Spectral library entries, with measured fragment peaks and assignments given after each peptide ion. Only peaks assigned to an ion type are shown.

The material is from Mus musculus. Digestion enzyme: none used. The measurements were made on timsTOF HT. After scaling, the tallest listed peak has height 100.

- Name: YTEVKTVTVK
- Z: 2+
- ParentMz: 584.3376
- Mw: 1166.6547
        mz       RA % Annotation
   446.304         20         y4
   452.283         30       y8++
   502.807        100       y9++
   529.337         33     y5-H2O
   547.342         24         y5
   575.327         29 precursor-H2O++
   675.434         17         y6
   774.517         36         y7
   903.555         99         y8
  1003.538         20     b9-H2O
  1004.604         33         y9
Posterior probability: 0.99